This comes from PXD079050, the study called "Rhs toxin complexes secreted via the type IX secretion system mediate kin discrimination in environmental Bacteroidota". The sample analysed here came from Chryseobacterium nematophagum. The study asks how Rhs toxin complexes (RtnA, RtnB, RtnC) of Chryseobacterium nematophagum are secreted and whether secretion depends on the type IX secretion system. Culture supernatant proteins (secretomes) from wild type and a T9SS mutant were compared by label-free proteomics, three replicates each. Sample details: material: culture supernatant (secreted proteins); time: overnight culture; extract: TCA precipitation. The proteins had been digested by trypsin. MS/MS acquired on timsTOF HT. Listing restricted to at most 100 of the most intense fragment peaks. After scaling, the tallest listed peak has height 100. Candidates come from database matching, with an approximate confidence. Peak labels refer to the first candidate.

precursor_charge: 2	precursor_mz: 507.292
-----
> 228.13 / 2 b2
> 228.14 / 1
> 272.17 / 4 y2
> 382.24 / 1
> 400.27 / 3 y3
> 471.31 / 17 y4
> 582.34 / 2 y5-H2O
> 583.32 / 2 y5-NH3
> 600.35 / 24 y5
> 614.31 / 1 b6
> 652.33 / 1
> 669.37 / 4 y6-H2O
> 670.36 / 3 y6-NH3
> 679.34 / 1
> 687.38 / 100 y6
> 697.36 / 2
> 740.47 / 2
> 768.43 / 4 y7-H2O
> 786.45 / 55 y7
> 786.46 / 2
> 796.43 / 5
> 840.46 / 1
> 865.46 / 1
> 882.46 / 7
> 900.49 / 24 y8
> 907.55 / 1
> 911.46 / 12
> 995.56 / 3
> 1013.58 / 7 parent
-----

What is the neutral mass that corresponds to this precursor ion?
Using (m/z − 1.00728) × 2, the mass is 1012.569 Da.

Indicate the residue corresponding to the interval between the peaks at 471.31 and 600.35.
gap=129.04; residue=glutamate (E); residue mass=129.04

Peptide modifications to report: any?
None.

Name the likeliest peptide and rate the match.
LNVSEAKPR, confident

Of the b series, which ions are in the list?
b2 and b6.

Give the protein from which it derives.
RNA-binding protein (D1631_10345, A0A3M7TI25), residues 71 to 79.

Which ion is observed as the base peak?
mz=687.38; ion=y6; description=the last 6 residues (SEAKPR), charge 1+

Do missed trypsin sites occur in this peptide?
No, none.